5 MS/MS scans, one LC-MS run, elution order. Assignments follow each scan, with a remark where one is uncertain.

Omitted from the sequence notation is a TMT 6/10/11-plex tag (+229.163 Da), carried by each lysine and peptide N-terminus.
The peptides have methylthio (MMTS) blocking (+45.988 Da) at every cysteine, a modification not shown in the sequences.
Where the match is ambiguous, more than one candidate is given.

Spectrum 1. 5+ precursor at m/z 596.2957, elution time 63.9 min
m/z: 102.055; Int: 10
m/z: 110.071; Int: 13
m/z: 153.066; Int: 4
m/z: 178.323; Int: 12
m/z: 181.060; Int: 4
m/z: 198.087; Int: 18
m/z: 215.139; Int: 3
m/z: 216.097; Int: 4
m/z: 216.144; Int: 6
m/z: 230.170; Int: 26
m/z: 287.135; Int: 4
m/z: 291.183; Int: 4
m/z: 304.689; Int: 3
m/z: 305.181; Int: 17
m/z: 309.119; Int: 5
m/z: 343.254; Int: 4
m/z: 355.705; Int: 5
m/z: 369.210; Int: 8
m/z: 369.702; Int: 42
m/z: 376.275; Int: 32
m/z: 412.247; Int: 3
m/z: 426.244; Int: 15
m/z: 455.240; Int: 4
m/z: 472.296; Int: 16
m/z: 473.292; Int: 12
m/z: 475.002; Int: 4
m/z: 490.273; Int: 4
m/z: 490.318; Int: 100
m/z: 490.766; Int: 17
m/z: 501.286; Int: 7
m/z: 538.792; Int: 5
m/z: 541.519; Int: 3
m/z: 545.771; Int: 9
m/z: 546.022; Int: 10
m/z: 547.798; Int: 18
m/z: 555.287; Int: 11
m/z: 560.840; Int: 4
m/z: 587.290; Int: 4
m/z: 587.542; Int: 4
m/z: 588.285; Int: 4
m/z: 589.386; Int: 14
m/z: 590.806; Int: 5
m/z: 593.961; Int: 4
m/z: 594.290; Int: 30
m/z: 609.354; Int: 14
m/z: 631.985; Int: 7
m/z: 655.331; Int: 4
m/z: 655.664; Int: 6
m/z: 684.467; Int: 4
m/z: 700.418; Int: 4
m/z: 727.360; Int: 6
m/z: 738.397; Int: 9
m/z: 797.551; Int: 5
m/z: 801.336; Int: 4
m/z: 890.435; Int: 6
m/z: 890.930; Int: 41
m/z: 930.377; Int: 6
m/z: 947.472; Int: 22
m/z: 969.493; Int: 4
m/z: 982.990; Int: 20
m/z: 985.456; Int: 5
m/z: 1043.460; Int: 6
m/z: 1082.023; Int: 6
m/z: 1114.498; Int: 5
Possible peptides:
* IQ[Deamidated]HELEEAEERADIAES[Phospho]QVNK, probability 0.85
Fragment assignments:
m/z: 102.055; Int: 10 [imm. E]
m/z: 110.071; Int: 13 [imm. H]
m/z: 153.066; Int: 4 [?]
m/z: 178.323; Int: 12 [?]
m/z: 181.060; Int: 4 [?]
m/z: 198.087; Int: 18 [?]
m/z: 215.139; Int: 3 [?]
m/z: 216.097; Int: 4 [?]
m/z: 216.144; Int: 6 [?]
m/z: 230.170; Int: 26 [whole tag]
m/z: 287.135; Int: 4 [?]
m/z: 291.183; Int: 4 [?]
m/z: 304.689; Int: 3 [?]
m/z: 305.181; Int: 17 [b3++]
m/z: 309.119; Int: 5 [?]
m/z: 343.254; Int: 4 [b1]
m/z: 355.705; Int: 5 [?]
m/z: 369.210; Int: 8 [?]
m/z: 369.702; Int: 42 [b4++]
m/z: 376.275; Int: 32 [y1]
m/z: 412.247; Int: 3 [?]
m/z: 426.244; Int: 15 [b5++]
m/z: 455.240; Int: 4 [?]
m/z: 472.296; Int: 16 [b2]
m/z: 473.292; Int: 12 [y2-NH3]
m/z: 475.002; Int: 4 [?]
m/z: 490.273; Int: 4 [?]
m/z: 490.318; Int: 100 [y2]
m/z: 490.766; Int: 17 [b6++]
m/z: 501.286; Int: 7 [?]
m/z: 538.792; Int: 5 [?]
m/z: 541.519; Int: 3 [?]
m/z: 545.771; Int: 9 [?]
m/z: 546.022; Int: 10 [?]
m/z: 547.798; Int: 18 [?]
m/z: 555.287; Int: 11 [b7++]
m/z: 560.840; Int: 4 [?]
m/z: 587.290; Int: 4 [?]
m/z: 587.542; Int: 4 [?]
m/z: 588.285; Int: 4 [?]
m/z: 589.386; Int: 14 [y3]
m/z: 590.806; Int: 5 [b8++]
m/z: 593.961; Int: 4 [?]
m/z: 594.290; Int: 30 [b13+++]
m/z: 609.354; Int: 14 [b3]
m/z: 631.985; Int: 7 [b14+++]
m/z: 655.331; Int: 4 [b9++]
m/z: 655.664; Int: 6 [b15+++]
m/z: 684.467; Int: 4 [?]
m/z: 700.418; Int: 4 [y4-NH3]
m/z: 727.360; Int: 6 [?]
m/z: 738.397; Int: 9 [b4]
m/z: 797.551; Int: 5 [?]
m/z: 801.336; Int: 4 [?]
m/z: 890.435; Int: 6 [?]
m/z: 890.930; Int: 41 [b13++]
m/z: 930.377; Int: 6 [?]
m/z: 947.472; Int: 22 [b14++]
m/z: 969.493; Int: 4 [?]
m/z: 982.990; Int: 20 [b15++]
m/z: 985.456; Int: 5 [?]
m/z: 1043.460; Int: 6 [?]
m/z: 1082.023; Int: 6 [b17-H3PO4++]
m/z: 1114.498; Int: 5 [?]

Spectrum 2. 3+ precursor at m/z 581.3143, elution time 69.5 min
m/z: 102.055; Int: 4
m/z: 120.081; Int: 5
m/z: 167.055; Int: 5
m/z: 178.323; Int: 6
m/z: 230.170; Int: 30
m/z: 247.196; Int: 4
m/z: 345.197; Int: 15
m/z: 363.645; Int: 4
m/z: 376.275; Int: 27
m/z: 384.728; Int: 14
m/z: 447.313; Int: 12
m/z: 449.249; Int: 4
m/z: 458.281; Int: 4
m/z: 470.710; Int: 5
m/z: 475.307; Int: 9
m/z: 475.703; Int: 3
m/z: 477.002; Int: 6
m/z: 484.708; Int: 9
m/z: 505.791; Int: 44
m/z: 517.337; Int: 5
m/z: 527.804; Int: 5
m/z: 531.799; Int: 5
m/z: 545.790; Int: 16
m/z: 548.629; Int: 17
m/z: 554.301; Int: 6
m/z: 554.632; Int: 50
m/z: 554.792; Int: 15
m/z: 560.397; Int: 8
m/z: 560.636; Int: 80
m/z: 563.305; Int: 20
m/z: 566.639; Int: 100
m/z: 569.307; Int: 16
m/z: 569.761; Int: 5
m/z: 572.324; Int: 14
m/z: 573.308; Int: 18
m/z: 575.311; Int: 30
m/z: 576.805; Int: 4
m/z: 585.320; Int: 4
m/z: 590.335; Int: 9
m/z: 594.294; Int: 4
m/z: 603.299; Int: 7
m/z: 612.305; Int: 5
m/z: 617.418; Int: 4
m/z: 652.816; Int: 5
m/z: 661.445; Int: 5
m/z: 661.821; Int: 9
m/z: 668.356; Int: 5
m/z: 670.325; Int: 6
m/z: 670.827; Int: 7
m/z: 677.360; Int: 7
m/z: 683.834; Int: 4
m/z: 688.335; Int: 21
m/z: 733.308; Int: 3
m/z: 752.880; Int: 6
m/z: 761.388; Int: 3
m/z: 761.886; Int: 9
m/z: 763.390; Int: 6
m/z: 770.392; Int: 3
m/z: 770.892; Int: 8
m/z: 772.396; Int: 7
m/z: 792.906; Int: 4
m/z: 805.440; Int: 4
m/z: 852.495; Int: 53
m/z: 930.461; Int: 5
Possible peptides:
* DIDDLELTLAK and a calcium ion in place of two protons (+37.947 Da), position not fixed by the fragments, probability 0.90
Fragment assignments:
m/z: 102.055; Int: 4 [?]
m/z: 120.081; Int: 5 [?]
m/z: 167.055; Int: 5 [?]
m/z: 178.323; Int: 6 [?]
m/z: 230.170; Int: 30 [whole tag]
m/z: 247.196; Int: 4 [?]
m/z: 345.197; Int: 15 [b1]
m/z: 363.645; Int: 4 [?]
m/z: 376.275; Int: 27 [y1]
m/z: 384.728; Int: 14 [?]
m/z: 447.313; Int: 12 [y2]
m/z: 449.249; Int: 4 [?]
m/z: 458.281; Int: 4 [b2]
m/z: 470.710; Int: 5 [?]
m/z: 475.307; Int: 9 [?]
m/z: 475.703; Int: 3 [?]
m/z: 477.002; Int: 6 [?]
m/z: 484.708; Int: 9 [?]
m/z: 505.791; Int: 44 [?]
m/z: 517.337; Int: 5 [?]
m/z: 527.804; Int: 5 [y7++]
m/z: 531.799; Int: 5 [?]
m/z: 545.790; Int: 16 [?]
m/z: 548.629; Int: 17 [?]
m/z: 554.301; Int: 6 [?]
m/z: 554.632; Int: 50 [?]
m/z: 554.792; Int: 15 [?]
m/z: 560.397; Int: 8 [y3]
m/z: 560.636; Int: 80 [?]
m/z: 563.305; Int: 20 [?]
m/z: 566.639; Int: 100 [?]
m/z: 569.307; Int: 16 [?]
m/z: 569.761; Int: 5 [?]
m/z: 572.324; Int: 14 [?]
m/z: 573.308; Int: 18 [b3]
m/z: 575.311; Int: 30 [parent-H2O+++]
m/z: 576.805; Int: 4 [y8-NH3++]
m/z: 585.320; Int: 4 [y8++]
m/z: 590.335; Int: 9 [?]
m/z: 594.294; Int: 4 [?]
m/z: 603.299; Int: 7 [?]
m/z: 612.305; Int: 5 [?]
m/z: 617.418; Int: 4 [?]
m/z: 652.816; Int: 5 [?]
m/z: 661.445; Int: 5 [y4]
m/z: 661.821; Int: 9 [?]
m/z: 668.356; Int: 5 [?]
m/z: 670.325; Int: 6 [b4-H2O]
m/z: 670.827; Int: 7 [?]
m/z: 677.360; Int: 7 [?]
m/z: 683.834; Int: 4 [?]
m/z: 688.335; Int: 21 [b4]
m/z: 733.308; Int: 3 [?]
m/z: 752.880; Int: 6 [?]
m/z: 761.388; Int: 3 [?]
m/z: 761.886; Int: 9 [?]
m/z: 763.390; Int: 6 [?]
m/z: 770.392; Int: 3 [?]
m/z: 770.892; Int: 8 [?]
m/z: 772.396; Int: 7 [?]
m/z: 792.906; Int: 4 [?]
m/z: 805.440; Int: 4 [?]
m/z: 852.495; Int: 53 [?]
m/z: 930.461; Int: 5 [?]

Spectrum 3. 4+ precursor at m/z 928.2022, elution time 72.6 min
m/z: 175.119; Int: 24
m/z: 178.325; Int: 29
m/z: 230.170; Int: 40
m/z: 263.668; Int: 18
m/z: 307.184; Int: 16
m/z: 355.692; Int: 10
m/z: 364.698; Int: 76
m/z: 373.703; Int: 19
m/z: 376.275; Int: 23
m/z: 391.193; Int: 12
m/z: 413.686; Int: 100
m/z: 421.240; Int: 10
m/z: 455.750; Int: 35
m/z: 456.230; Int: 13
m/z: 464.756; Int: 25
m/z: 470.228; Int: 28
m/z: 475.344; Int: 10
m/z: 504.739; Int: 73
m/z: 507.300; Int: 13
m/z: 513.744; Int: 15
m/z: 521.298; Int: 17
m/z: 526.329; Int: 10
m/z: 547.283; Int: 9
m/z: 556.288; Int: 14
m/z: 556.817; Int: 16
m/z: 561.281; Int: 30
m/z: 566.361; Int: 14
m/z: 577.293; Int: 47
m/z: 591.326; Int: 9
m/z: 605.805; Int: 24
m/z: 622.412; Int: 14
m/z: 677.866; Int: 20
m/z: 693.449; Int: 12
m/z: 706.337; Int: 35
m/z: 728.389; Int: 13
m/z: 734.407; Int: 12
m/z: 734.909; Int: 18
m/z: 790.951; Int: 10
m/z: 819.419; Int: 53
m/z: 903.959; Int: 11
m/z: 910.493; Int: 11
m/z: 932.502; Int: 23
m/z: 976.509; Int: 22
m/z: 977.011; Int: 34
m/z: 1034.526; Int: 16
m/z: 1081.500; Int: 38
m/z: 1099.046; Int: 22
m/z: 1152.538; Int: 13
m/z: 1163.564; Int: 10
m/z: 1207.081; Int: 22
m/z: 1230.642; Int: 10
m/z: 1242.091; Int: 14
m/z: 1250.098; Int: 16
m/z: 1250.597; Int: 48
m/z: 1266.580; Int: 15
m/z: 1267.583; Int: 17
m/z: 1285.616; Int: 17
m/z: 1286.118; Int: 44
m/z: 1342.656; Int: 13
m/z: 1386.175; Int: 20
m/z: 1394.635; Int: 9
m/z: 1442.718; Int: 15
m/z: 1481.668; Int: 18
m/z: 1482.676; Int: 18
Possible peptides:
* RAS[Phospho]SDLSIASSEEDKLSQNACILESVSER via the M+1 peak, probability 0.85
* RASS[Phospho]DLSIASSEEDKLSQNACILESVSER via the M+1 peak, probability 0.10
Fragment assignments, assuming the first:
m/z: 175.119; Int: 24 [y1]
m/z: 178.325; Int: 29 [?]
m/z: 230.170; Int: 40 [whole tag]
m/z: 263.668; Int: 18 [b3-H3PO4++]
m/z: 307.184; Int: 16 [b4-H3PO4++]
m/z: 355.692; Int: 10 [?]
m/z: 364.698; Int: 76 [b5-H3PO4++]
m/z: 373.703; Int: 19 [?]
m/z: 376.275; Int: 23 [?]
m/z: 391.193; Int: 12 [y3]
m/z: 413.686; Int: 100 [b5++]
m/z: 421.240; Int: 10 [b6-H3PO4++]
m/z: 455.750; Int: 35 [?]
m/z: 456.230; Int: 13 [?]
m/z: 464.756; Int: 25 [b7-H3PO4++]
m/z: 470.228; Int: 28 [b6++]
m/z: 475.344; Int: 10 [?]
m/z: 504.739; Int: 73 [b7-H2O++]
m/z: 507.300; Int: 13 [?]
m/z: 513.744; Int: 15 [b7++]
m/z: 521.298; Int: 17 [b8-H3PO4++]
m/z: 526.329; Int: 10 [b3-H3PO4]
m/z: 547.283; Int: 9 [?]
m/z: 556.288; Int: 14 [?]
m/z: 556.817; Int: 16 [b9-H3PO4++]
m/z: 561.281; Int: 30 [b8-H2O++]
m/z: 566.361; Int: 14 [?]
m/z: 577.293; Int: 47 [y5]
m/z: 591.326; Int: 9 [?]
m/z: 605.805; Int: 24 [b9++]
m/z: 622.412; Int: 14 [?]
m/z: 677.866; Int: 20 [?]
m/z: 693.449; Int: 12 [?]
m/z: 706.337; Int: 35 [y6]
m/z: 728.389; Int: 13 [b5-H3PO4]
m/z: 734.407; Int: 12 [?]
m/z: 734.909; Int: 18 [?]
m/z: 790.951; Int: 10 [?]
m/z: 819.419; Int: 53 [y7]
m/z: 903.959; Int: 11 [?]
m/z: 910.493; Int: 11 [?]
m/z: 932.502; Int: 23 [y8]
m/z: 976.509; Int: 22 [y15++]
m/z: 977.011; Int: 34 [y15++ 13C]
m/z: 1034.526; Int: 16 [?]
m/z: 1081.500; Int: 38 [y9]
m/z: 1099.046; Int: 22 [?]
m/z: 1152.538; Int: 13 [y10]
m/z: 1163.564; Int: 10 [?]
m/z: 1207.081; Int: 22 [?]
m/z: 1230.642; Int: 10 [?]
m/z: 1242.091; Int: 14 [?]
m/z: 1250.098; Int: 16 [y20++]
m/z: 1250.597; Int: 48 [y20++ 13C]
m/z: 1266.580; Int: 15 [y11]
m/z: 1267.583; Int: 17 [y11 13C]
m/z: 1285.616; Int: 17 [y21++]
m/z: 1286.118; Int: 44 [y21++ 13C]
m/z: 1342.656; Int: 13 [?]
m/z: 1386.175; Int: 20 [?]
m/z: 1394.635; Int: 9 [y12]
m/z: 1442.718; Int: 15 [?]
m/z: 1481.668; Int: 18 [y13]
m/z: 1482.676; Int: 18 [y13 13C]

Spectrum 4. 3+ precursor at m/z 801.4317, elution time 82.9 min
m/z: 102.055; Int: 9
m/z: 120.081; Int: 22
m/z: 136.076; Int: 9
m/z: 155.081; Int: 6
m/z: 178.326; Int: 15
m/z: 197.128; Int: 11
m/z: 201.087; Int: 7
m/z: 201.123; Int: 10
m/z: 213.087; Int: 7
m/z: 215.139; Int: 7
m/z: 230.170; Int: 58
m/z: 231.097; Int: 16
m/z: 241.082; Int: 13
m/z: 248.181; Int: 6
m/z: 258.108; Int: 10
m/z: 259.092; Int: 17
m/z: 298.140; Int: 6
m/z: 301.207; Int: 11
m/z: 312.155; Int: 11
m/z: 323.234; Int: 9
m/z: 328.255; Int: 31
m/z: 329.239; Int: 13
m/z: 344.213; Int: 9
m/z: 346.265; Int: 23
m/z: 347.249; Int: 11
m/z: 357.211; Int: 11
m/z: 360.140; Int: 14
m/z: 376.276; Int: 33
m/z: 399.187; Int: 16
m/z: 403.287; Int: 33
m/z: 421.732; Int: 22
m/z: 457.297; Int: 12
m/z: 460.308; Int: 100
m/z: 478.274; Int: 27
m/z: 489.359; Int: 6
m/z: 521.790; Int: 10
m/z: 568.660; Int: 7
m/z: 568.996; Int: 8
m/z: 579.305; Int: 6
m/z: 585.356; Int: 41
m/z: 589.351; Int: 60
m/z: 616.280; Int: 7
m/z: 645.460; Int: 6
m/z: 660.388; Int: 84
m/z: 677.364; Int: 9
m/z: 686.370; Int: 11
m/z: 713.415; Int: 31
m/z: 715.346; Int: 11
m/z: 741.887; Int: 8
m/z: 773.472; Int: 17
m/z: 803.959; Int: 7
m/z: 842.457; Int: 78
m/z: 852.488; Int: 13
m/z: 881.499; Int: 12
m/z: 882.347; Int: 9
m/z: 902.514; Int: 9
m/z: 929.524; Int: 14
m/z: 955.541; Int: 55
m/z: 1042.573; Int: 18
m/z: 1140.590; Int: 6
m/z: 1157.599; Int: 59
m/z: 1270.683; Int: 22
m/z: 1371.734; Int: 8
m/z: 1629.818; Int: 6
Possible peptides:
* NLQEEISDLTEQLGS[Dehydrated]TGK, probability 0.20
* NLQEEISDLTEQLGST[Dehydrated]GK, probability 0.10
Fragment assignments, assuming the first:
m/z: 102.055; Int: 9 [imm. E]
m/z: 120.081; Int: 22 [?]
m/z: 136.076; Int: 9 [?]
m/z: 155.081; Int: 6 [?]
m/z: 178.326; Int: 15 [?]
m/z: 197.128; Int: 11 [?]
m/z: 201.087; Int: 7 [?]
m/z: 201.123; Int: 10 [?]
m/z: 213.087; Int: 7 [?]
m/z: 215.139; Int: 7 [?]
m/z: 230.170; Int: 58 [whole tag]
m/z: 231.097; Int: 16 [?]
m/z: 241.082; Int: 13 [?]
m/z: 248.181; Int: 6 [?]
m/z: 258.108; Int: 10 [?]
m/z: 259.092; Int: 17 [?]
m/z: 298.140; Int: 6 [?]
m/z: 301.207; Int: 11 [?]
m/z: 312.155; Int: 11 [?]
m/z: 323.234; Int: 9 [?]
m/z: 328.255; Int: 31 [?]
m/z: 329.239; Int: 13 [?]
m/z: 344.213; Int: 9 [b1]
m/z: 346.265; Int: 23 [?]
m/z: 347.249; Int: 11 [?]
m/z: 357.211; Int: 11 [?]
m/z: 360.140; Int: 14 [?]
m/z: 376.276; Int: 33 [y1]
m/z: 399.187; Int: 16 [?]
m/z: 403.287; Int: 33 [?]
m/z: 421.732; Int: 22 [?]
m/z: 457.297; Int: 12 [b2]
m/z: 460.308; Int: 100 [?]
m/z: 478.274; Int: 27 [?]
m/z: 489.359; Int: 6 [?]
m/z: 521.790; Int: 10 [?]
m/z: 568.660; Int: 7 [?]
m/z: 568.996; Int: 8 [?]
m/z: 579.305; Int: 6 [?]
m/z: 585.356; Int: 41 [b3]
m/z: 589.351; Int: 60 [?]
m/z: 616.280; Int: 7 [?]
m/z: 645.460; Int: 6 [?]
m/z: 660.388; Int: 84 [y5]
m/z: 677.364; Int: 9 [?]
m/z: 686.370; Int: 11 [?]
m/z: 713.415; Int: 31 [?]
m/z: 715.346; Int: 11 [?]
m/z: 741.887; Int: 8 [?]
m/z: 773.472; Int: 17 [y6]
m/z: 803.959; Int: 7 [?]
m/z: 842.457; Int: 78 [?]
m/z: 852.488; Int: 13 [?]
m/z: 881.499; Int: 12 [?]
m/z: 882.347; Int: 9 [?]
m/z: 902.514; Int: 9 [?]
m/z: 929.524; Int: 14 [?]
m/z: 955.541; Int: 55 [?]
m/z: 1042.573; Int: 18 [?]
m/z: 1140.590; Int: 6 [?]
m/z: 1157.599; Int: 59 [?]
m/z: 1270.683; Int: 22 [?]
m/z: 1371.734; Int: 8 [?]
m/z: 1629.818; Int: 6 [b12]

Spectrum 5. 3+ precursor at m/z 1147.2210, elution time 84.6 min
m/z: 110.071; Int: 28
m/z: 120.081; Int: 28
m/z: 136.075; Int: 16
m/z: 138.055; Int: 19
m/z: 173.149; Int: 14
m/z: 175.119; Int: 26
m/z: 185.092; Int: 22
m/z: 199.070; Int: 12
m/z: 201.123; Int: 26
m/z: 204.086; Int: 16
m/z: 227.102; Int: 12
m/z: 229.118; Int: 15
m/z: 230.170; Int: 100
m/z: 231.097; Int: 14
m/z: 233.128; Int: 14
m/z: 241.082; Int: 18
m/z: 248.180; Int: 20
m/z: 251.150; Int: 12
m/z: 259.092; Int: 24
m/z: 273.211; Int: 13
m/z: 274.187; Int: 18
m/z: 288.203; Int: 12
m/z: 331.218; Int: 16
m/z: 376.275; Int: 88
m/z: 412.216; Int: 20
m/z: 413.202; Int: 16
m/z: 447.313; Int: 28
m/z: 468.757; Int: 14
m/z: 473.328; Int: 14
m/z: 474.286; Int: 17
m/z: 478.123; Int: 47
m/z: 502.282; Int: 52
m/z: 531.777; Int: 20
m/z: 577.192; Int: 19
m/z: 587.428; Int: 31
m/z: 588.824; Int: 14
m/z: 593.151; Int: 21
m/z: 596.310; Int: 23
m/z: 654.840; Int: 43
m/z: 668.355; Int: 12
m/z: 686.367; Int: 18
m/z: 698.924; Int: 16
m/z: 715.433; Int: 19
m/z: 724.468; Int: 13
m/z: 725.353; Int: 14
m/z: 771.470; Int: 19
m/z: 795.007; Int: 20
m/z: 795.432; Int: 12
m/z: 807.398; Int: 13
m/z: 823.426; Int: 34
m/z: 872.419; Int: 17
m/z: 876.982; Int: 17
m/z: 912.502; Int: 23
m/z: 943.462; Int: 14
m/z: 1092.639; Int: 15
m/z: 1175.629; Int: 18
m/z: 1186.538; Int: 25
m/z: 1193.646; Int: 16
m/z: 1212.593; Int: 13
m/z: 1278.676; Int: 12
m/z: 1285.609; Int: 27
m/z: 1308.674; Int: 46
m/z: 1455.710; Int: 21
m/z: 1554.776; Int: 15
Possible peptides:
* TGNPSHIGSIDPNCDVVAVVQDAFECAK via the M+3 peak, probability 0.90
* TGNPSHIGSIDPN[Deamidated]CDVVAVVQDAFECAK via the M+2 peak, probability 0.05
Fragment assignments, assuming the first:
m/z: 110.071; Int: 28 [imm. H]
m/z: 120.081; Int: 28 [imm. F]
m/z: 136.075; Int: 16 [?]
m/z: 138.055; Int: 19 [?]
m/z: 173.149; Int: 14 [?]
m/z: 175.119; Int: 26 [?]
m/z: 185.092; Int: 22 [int(PS)]
m/z: 199.070; Int: 12 [?]
m/z: 201.123; Int: 26 [int(SI)]
m/z: 204.086; Int: 16 [?]
m/z: 227.102; Int: 12 [?]
m/z: 229.118; Int: 15 [int(ID)]
m/z: 230.170; Int: 100 [whole tag]
m/z: 231.097; Int: 14 [?]
m/z: 233.128; Int: 14 [?]
m/z: 241.082; Int: 18 [?]
m/z: 248.180; Int: 20 [?]
m/z: 251.150; Int: 12 [int(HI)]
m/z: 259.092; Int: 24 [?]
m/z: 273.211; Int: 13 [?]
m/z: 274.187; Int: 18 [?]
m/z: 288.203; Int: 12 [?]
m/z: 331.218; Int: 16 [b1]
m/z: 376.275; Int: 88 [y1]
m/z: 412.216; Int: 20 [b6++]
m/z: 413.202; Int: 16 [int(SIDP)]
m/z: 447.313; Int: 28 [y2]
m/z: 468.757; Int: 14 [b7++]
m/z: 473.328; Int: 14 [?]
m/z: 474.286; Int: 17 [a3]
m/z: 478.123; Int: 47 [?]
m/z: 502.282; Int: 52 [b3]
m/z: 531.777; Int: 20 [b9-H2O++]
m/z: 577.192; Int: 19 [?]
m/z: 587.428; Int: 31 [?]
m/z: 588.824; Int: 14 [?]
m/z: 593.151; Int: 21 [?]
m/z: 596.310; Int: 23 [y3]
m/z: 654.840; Int: 43 [b11++]
m/z: 668.355; Int: 12 [b5-H2O]
m/z: 686.367; Int: 18 [b5]
m/z: 698.924; Int: 16 [?]
m/z: 715.433; Int: 19 [?]
m/z: 724.468; Int: 13 [?]
m/z: 725.353; Int: 14 [y4]
m/z: 771.470; Int: 19 [?]
m/z: 795.007; Int: 20 [?]
m/z: 795.432; Int: 12 [a6]
m/z: 807.398; Int: 13 [?]
m/z: 823.426; Int: 34 [b6]
m/z: 872.419; Int: 17 [y5]
m/z: 876.982; Int: 17 [?]
m/z: 912.502; Int: 23 [?]
m/z: 943.462; Int: 14 [y6]
m/z: 1092.639; Int: 15 [?]
m/z: 1175.629; Int: 18 [b10-H2O]
m/z: 1186.538; Int: 25 [y8]
m/z: 1193.646; Int: 16 [b10]
m/z: 1212.593; Int: 13 [?]
m/z: 1278.676; Int: 12 [?]
m/z: 1285.609; Int: 27 [y9]
m/z: 1308.674; Int: 46 [b11]
m/z: 1455.710; Int: 21 [y11]
m/z: 1554.776; Int: 15 [y12]

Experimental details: The sample is from Mus musculus. Recorded for this sample: strain: C57BL/6J; material: quadriceps muscle; extract: TiO2 phosphopeptide enrichment (acetyl-lysine flow-through); sex: female; mixed groups: young, aged, aged + Corylin, pooled reference. Proteins were digested with trypsin. Note that the instrument was Orbitrap Fusion Lumos.